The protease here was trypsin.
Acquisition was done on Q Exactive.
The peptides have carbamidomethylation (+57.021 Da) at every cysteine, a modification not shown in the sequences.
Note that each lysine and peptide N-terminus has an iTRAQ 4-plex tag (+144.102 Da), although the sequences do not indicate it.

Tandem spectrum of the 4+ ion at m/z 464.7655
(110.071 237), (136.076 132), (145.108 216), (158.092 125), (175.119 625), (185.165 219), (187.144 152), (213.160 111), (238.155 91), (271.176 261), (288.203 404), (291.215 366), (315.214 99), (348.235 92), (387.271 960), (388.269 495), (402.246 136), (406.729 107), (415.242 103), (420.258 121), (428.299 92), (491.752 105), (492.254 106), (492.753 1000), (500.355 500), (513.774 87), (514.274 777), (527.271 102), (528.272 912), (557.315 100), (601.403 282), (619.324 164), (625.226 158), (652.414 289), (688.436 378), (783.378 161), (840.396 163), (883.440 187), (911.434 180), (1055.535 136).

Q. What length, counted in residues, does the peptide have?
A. It contains 14 residues.

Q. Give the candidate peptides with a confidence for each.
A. HEKEDGAISTIVLR (confident)

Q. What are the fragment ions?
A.
- Imm-H, 110.071
- intact tag, 145.108
- y1-NH3, 158.092
- y1, 175.119
- internal IV-CO, 185.165
- internal IV, 213.160
- y2-NH3, 271.176
- y2, 288.203
- y3, 387.271
- internal EK, 402.246
- b4²⁺, 406.729
- b6²⁺, 492.753
- y4, 500.355
- b7²⁺, 528.272
- y5, 601.403
- b9-H2O²⁺, 619.324
- y6, 688.436
- b7, 1055.535

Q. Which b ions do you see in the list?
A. b4, b6 and b7.

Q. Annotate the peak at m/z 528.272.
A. The ion observed at m/z 528.272 is b7²⁺. It represents the first 7 residues (HEKEDGA), charge 2+.

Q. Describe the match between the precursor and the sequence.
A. Expected m/z 464.7675; deviation -4.2 ppm.

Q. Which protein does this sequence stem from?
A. T-complex protein 1 subunit theta (Cct8, P42932), residues 365 to 378; the same sequence is also encoded elsewhere (other genes: 1).